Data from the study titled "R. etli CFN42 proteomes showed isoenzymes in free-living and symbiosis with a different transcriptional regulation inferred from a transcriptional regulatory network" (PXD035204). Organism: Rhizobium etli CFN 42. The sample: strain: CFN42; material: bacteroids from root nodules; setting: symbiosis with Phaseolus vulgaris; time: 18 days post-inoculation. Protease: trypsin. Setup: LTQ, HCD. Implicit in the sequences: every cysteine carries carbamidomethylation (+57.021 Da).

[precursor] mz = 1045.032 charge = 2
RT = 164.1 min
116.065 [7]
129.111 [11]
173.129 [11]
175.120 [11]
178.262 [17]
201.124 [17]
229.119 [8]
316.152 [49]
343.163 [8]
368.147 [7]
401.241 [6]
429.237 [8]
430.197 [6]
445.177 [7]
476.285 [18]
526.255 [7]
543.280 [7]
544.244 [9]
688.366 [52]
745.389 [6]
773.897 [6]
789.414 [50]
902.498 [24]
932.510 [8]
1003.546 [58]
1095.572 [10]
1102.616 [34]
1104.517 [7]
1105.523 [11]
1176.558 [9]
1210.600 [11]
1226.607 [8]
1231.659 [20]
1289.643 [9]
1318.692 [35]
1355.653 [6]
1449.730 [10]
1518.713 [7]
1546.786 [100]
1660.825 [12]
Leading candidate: SLDLNPMSEVTLTPDTISR - firm, 99%
Matched intensity: 80%
Cleavages seen: 14 of 18
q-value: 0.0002
Protein: Transcription-repair-coupling factor (mfd, Q2K8F7)
Organism: Rhizobium etli
Observed mass: 2088.049 Da
Order not fixed by the main ion series: S1-L2, P14-D15, T16-S18
Fragment ions: y1 (175.120); y4 (476.285); y6 (688.366); y7 (789.414); y8 (902.498); y9 (1003.546); y10 (1102.616); y11 (1231.659); y12 (1318.692); y13 (1449.730); y14 (1546.786); y14^2 (773.897); y15 (1660.825); b2 (201.124); b3 (316.152); b4 (429.237); b5 (543.280); b5-NH3 (526.255); a2 (173.129); a4 (401.241); internal LD (229.119); internal DLN (343.163); internal PMSE (445.177); internal PMSEV (544.244)